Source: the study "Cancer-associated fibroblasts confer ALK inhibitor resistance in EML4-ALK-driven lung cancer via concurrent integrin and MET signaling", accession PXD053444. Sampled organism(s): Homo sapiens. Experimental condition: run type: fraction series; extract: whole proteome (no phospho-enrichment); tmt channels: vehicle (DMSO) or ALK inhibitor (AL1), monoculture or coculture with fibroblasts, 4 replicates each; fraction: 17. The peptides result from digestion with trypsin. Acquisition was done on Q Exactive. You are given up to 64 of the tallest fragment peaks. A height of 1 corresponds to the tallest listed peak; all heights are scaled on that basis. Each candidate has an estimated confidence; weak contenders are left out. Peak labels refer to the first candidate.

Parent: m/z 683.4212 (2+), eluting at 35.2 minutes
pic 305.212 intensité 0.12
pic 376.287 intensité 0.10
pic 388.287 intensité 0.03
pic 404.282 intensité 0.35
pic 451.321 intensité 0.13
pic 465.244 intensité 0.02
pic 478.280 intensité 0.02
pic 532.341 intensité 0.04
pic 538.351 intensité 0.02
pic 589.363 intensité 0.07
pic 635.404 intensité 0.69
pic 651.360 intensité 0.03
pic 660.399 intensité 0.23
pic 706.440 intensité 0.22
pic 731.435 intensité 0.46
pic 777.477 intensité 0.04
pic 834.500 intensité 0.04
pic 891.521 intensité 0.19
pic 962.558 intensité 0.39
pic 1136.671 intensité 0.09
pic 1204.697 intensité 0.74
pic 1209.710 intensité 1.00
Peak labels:
635.404: y3
731.435: b6
962.558: y8
404.282: b1
660.399: b5
706.440: y4
891.521: y7
451.321: y1
305.212: tag ion
376.287: a1
589.363: b4
834.500: y6
532.341: b3
777.477: y5
538.351: y2
Best match: (+304.21)-VAGGAAPSK(+304.21) - 90%
Modifications: a TMTpro tag on the N-terminus and a TMTpro tag on K9 | Calculated monoisotopic mass: 1364.8273 Da | Matched intensity: 62% | Backbone bonds with an ion: 8 of 8 | Neutral mass: 1364.828 Da | Residues whose order the peaks leave open: none